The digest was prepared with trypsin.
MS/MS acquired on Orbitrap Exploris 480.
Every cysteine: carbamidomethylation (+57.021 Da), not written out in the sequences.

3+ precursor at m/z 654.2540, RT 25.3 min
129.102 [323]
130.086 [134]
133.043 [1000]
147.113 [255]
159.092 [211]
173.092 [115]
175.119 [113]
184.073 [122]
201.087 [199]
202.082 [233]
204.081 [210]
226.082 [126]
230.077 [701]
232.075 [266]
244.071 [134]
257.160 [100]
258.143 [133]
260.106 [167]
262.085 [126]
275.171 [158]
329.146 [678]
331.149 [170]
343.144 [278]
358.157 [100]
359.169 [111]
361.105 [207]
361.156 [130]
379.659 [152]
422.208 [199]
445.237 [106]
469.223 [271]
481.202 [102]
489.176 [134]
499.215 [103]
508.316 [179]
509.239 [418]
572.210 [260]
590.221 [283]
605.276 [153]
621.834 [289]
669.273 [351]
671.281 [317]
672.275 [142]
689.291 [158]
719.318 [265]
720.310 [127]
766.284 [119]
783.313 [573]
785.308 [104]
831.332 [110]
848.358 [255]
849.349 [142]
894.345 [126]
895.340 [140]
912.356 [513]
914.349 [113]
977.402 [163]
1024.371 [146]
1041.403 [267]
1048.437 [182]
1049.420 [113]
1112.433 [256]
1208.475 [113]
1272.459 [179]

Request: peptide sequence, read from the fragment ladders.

The precursor appears at m/z 654.2540 with charge 3+; its neutral mass is 1959.740 Da.

Starting from water plus a proton (19.018), the y series reads from the C-terminus:
y1 147.113: +128.095 = K
y2 275.171: +128.058 = Q
y3 422.208: +147.037 = M(+15.99)
y4 509.239: +87.031 = S
y5 669.273: +160.034 = C(+57.02)
y6 783.313: +114.040 = N
y7 912.356: +129.043 = E
y8 1041.403: +129.047 = E
y9 1112.433: +71.030 = A
y10 1272.459: +160.026 = C(+57.02)
From: last y ion; to: whole peptide (MH+); difference: 688.29 = a gap (residues unknown)

b series (read from the N-terminus; start 1.007, a proton):
b2 230.077: +229.070 = possibly D + N
b3 329.146: +99.069 = V
b4 489.176: +160.030 = C(+57.02)
b5 590.221: +101.045 = T
b6 689.291: +99.070 = V

From these steps alone: <229.070>VCTVCAEENCSM[+15.9949]QK.

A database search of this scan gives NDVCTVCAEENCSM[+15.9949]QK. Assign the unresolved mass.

229.070 Da is ND, whose residues add up to 229.070.
Its calculated mass is 1959.743 Da, and the precursor gives 1959.740.

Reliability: near certain
Fragment assignments:
ion	m/z
y_1-H2O	129.102
y_1-NH3	130.086
C(cam) immonium	133.043
y_1	147.113
AE-CO internal	173.092
AE internal	201.087
a_2	202.082
CA-CO internal	204.081
b_2	230.077
CA internal	232.075
y_2-H2O	257.160
y_2-NH3	258.143
VC internal	260.106
CT internal	262.085
y_2	275.171
b_3	329.146
VCT-H2O internal	343.144
VCT internal	361.156
y_3	422.208
y_4-CH4SO	445.237
b_4	489.176
y_4	509.239
b_5-H2O	572.210
b_5	590.221
y_5-CH4SO	605.276
y_5	669.273
b_6-H2O	671.281
b_6	689.291
y_6-CH4SO	719.318
y_6-NH3	766.284
y_6	783.313
y_7-CH4SO	848.358
y_7-H2O	894.345
y_7	912.356
y_8-CH4SO	977.402
y_8-NH3	1024.371
y_8	1041.403
y_9-CH4SO	1048.437
y_9	1112.433
y_10-CH4SO	1208.475
y_10	1272.459